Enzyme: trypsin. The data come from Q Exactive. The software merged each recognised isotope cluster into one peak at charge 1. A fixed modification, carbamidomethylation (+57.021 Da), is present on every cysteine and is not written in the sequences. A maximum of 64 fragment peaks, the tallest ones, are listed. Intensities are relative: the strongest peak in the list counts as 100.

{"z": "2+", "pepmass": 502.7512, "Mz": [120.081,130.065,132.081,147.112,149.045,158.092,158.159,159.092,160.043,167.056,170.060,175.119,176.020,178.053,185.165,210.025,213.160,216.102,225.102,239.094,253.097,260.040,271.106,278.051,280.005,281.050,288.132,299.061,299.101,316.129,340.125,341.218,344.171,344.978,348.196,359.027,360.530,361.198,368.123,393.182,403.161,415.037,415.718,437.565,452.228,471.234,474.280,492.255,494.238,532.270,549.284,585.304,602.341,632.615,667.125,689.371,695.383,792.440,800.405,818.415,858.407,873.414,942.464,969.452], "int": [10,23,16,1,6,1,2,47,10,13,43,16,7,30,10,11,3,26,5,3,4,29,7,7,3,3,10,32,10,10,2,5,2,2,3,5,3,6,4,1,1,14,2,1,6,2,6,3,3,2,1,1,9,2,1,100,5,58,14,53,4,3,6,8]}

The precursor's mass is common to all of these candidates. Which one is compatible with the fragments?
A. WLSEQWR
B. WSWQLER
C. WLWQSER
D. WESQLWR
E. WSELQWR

Select D (WESQLWR). Matched b and y ions stand at 3 for A, 2 for B, 2 for C, 8 for D and 5 for E.

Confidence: very strong
Peak annotations: 158.092 -> y1-NH3, 159.092 -> imm W, 175.119 -> y1, 288.132 -> a2, 316.129 -> b2, 344.171 -> y2-NH3, 361.198 -> y2, 403.161 -> b3, 474.280 -> y3, 494.238 -> precursor-NH3 2+, 602.341 -> y4, 689.371 -> y5, 800.405 -> y6-H2O, 818.415 -> y6